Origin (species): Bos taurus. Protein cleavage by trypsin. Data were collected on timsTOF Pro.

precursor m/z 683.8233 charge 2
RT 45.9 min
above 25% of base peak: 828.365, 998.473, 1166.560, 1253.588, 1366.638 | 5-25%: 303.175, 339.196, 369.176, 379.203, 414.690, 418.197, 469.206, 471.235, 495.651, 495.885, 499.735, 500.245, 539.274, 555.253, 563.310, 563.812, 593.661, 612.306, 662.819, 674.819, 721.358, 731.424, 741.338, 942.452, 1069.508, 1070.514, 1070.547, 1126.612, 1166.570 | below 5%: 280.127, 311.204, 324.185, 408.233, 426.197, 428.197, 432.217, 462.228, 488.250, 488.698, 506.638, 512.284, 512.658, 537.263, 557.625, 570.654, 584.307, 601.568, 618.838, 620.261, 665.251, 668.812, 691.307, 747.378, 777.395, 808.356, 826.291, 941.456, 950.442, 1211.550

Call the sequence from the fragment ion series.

Precursor m/z = 683.8233, charge = 2+, neutral mass = 1365.632 Da.

The y ions, taken from the C-terminus, build up from water plus a proton (19.018):
y 303.175: +284.157 = a mass that would fit Q + R
y 418.197: +115.022 = D
y 555.253: +137.056 = H
y 741.338: +186.085 = W
y 828.365: +87.027 = S
y 941.456: +113.091 = L/I
y 998.473: +57.017 = G
y 1069.508: +71.035 = A
y 1166.570: +97.062 = P
y 1253.588: +87.018 = S
Going from the last y ion to the whole peptide (MH+): 113.05 = A with the terminal +42.01

b ladder, starting at 1.007 for a proton, read from the N-terminus:
b 369.176: +368.169 = residues not identified by this step
b 426.197: +57.021 = G
b 539.274: +113.077 = L/I

Putting the steps together: [Acetyl]-ASPAGLSWHD{284.157}. This is not a full sequence. Each L may be isoleucine.

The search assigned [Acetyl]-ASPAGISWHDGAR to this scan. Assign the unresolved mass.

284.157 = GAR (calculated 284.160)
Its calculated mass is 1365.643 Da, and the precursor gives 1365.632.

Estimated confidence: 99%
Ion assignments: 280.13 is b3-H2O | 303.18 is y3 | 369.18 is b4 | 414.69 is y7(2+) | 418.20 is y4 | 426.20 is b5 | 462.23 is y8-H2O(2+) | 471.24 is y8(2+) | 499.74 is y9(2+) | 537.26 is y5-H2O | 539.27 is b6 | 555.25 is y5 | 612.31 is int(PAGISW) | 674.82 is prec-H2O(2+) | 741.34 is y6 | 828.37 is y7 | 941.46 is y8 | 998.47 is y9 | 1069.51 is y10 | 1070.51 is y10 isotope | 1166.57 is y11 | 1253.59 is y12 | 1366.64 is prec